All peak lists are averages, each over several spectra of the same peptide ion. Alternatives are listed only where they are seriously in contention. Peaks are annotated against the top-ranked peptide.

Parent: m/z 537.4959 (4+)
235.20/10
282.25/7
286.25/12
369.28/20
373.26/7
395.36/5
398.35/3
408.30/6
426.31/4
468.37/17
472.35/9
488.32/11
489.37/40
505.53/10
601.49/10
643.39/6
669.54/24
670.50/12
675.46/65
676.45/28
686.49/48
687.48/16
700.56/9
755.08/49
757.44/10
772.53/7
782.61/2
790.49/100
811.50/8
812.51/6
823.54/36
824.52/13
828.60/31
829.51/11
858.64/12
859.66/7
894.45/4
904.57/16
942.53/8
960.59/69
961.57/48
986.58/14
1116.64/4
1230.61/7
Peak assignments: 369.28 [y3] | 468.37 [y4] | 686.49 [y6] | 823.54 [y7] | 986.58 [y8] | 1230.61 [y10] | 755.08 [y12(2+)] | 828.60 [y13(2+)] | 687.48 [y6+i] | 824.52 [y7+i]
Sequences that fit:
1. AIGYSFDYDEYHAFVHGR (probable)
PTMs: none
Monoisotopic mass: 2145.9545 Da
Share of listed intensity explained: 30%

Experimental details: Sampled organism(s): Zea mays. Ion dissociation was performed by HCD. Expect fragment mass errors of up to 0.5 m/z.